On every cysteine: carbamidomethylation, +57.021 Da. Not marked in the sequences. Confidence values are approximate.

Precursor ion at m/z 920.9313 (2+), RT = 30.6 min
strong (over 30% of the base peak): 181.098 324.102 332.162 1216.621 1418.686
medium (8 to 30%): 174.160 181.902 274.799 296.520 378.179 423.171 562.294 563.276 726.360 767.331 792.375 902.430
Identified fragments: 378.18 = y3 +ACK; 562.29 = y5 +AL; 1216.62 = y11; 1418.69 = y13 +SD; 324.10 = b2 +YC; 423.17 = b3 +V; 902.43 = y8-NH3
ID: YCVSDPTVDEIALACK
Certainty: fairly confident
Other contenders: nothing close
PTMs: only the fixed ones; Molecular formula: C78H125N19O28S2; Calculated mass: 1839.8383 Da; Precursor error: +5.3 ppm; Explained intensity: 55%; Cleavages seen: 5 of 15; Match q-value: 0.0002; Measured neutral mass: 1839.848 Da; Order not shown by the fragments: Y1-C2, S4-D5, P6-I11, A12-L13, A14-K16

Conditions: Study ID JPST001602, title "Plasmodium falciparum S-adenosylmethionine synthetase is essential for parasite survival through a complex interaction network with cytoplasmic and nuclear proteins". Recorded for this sample: organism: Plasmodium falciparum; strain: NF54; extract: streptavidin pull-down of biotinylated proteins; method: nanoLC-MS/MS Orbitrap Exploris 480 DDA positive mode. Proteins were proteolysed with trypsin. The data were collected using HCD fragmentation.